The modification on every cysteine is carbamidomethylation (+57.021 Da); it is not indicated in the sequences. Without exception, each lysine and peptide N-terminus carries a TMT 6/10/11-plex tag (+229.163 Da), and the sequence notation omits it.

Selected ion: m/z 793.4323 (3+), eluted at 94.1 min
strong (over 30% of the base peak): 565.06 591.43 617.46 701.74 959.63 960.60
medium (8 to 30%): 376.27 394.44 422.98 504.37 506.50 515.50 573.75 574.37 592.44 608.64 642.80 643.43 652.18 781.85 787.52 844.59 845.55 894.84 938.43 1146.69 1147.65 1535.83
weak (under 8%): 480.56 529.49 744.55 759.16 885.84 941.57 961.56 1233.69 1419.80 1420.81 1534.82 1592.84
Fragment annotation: 376.27 y1, 504.37 y2, 591.43 y3, 787.52 y5, 394.44 y5^2+, 844.59 y6, 422.98 y6^2+, 959.63 y7, 480.56 y7^2+, 529.49 b3, 744.55 b6, 1146.69 b10, 1233.69 b11, 1419.80 b13, 1534.82 b14, 894.84 b17^2+, 938.43 b18^2+, 941.57 y7-H2O, 565.06 b10-H2O^2+, 652.18 b12-H2O^2+, 701.74 b13-H2O^2+, 759.16 b14-H2O^2+, 573.75 b10^2+ or y9^2+, 608.64 b11-H2O^2+ or y10-NH3^2+, 592.44 y3 M+1, 845.55 y6 M+1
Likeliest peptide: LSVSGADTSVSSVDGPVSQK
Match probability: 99%
Modifications: only the fixed ones; Precursor error: +0.4 ppm; Intensity explained: 71%; Protein's organism: Homo sapiens; Residues whose order the peaks leave open: L1-V3, S4-A6, D7-V10, S12-V13, P16-V17

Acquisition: Sample: Homo sapiens. Recorded for this sample: run type: fraction series; strain: Jurkat; material: cells; health: T-cell acute lymphoblastic leukemia cell line; time: 4 hours; tmt channels: vehicle (DMSO) x3, ALV1 1 µM, ALV2 1 µM; fraction: 8. For digestion, trypsin was used. Spectra were recorded on Orbitrap Fusion Lumos using CID fragmentation. Fragment m/z values are accurate only to about 0.5.